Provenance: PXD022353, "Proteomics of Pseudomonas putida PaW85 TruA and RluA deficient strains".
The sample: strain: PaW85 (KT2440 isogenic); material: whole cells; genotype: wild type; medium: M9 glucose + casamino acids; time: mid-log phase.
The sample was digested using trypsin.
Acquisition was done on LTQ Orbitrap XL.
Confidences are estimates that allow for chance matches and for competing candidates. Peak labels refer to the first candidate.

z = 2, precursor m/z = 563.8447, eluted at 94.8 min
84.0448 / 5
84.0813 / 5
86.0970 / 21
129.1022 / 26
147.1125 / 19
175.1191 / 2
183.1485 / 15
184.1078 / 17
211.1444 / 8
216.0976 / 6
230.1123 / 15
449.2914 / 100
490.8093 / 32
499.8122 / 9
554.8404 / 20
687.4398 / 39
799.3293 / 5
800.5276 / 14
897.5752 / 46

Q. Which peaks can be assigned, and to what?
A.
m/z 84.04: immonium E-H2O
m/z 84.08: immonium K-NH3
m/z 86.10: immonium L/I
m/z 129.10: y1-H2O
m/z 147.11: y1
m/z 183.15: internal PL-CO
m/z 211.14: internal PL
m/z 230.11: b3
m/z 449.29: y8++
m/z 490.81: y9-H2O++
m/z 499.81: y9++
m/z 554.84: p-H2O++
m/z 687.44: y6
m/z 800.53: y7
m/z 897.58: y8

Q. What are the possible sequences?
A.
1. AGTPLGLELKK, confident, 99%

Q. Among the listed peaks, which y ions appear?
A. y1, y6, y7, y8 and y9.

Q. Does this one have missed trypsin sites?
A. The chain stayed uncut after K10, which makes 1.

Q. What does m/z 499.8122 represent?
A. m/z: 499.8122 | Ion: y9++ | Description: the last 9 residues (TPLGLELKK), charge 2+